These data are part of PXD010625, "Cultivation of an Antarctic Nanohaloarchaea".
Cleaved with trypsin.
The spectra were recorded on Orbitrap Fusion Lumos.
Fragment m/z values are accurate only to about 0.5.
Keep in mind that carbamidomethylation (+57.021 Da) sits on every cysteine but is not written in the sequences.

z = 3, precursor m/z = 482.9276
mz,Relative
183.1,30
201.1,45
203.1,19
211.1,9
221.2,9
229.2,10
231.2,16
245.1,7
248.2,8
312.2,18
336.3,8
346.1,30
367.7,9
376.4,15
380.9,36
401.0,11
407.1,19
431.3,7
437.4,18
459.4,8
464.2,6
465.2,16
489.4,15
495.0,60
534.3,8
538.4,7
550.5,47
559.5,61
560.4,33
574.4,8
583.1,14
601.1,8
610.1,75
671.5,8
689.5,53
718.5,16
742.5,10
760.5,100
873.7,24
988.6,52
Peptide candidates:
#1 EVTEDIAEALKTK [confident]
PTMs: none | Molecular formula: C62H107N15O24 | Calculated monoisotopic mass: 1445.7613 Da | Share of listed intensity explained: 75% | Cleavages seen: 10 of 12 | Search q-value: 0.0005 | Observed mass: 1445.761 Da
Ions assigned:
a2	201.1
b2-H2O	211.1
b2	229.2
y2-NH3	231.2
y4^2	245.1
y2	248.2
b3-H2O	312.2
y6-H2O^2	336.3
y3	376.4
y7^2	380.9
y11^3	407.1
a4	431.3
y8^2	437.4
b4	459.4
y4	489.4
y9^2	495.0
y10^2	559.5
y5	560.4
b5	574.4
y11^2	610.1
y6-H2O	671.5
y6	689.5
y7	760.5
y8	873.7
y9	988.6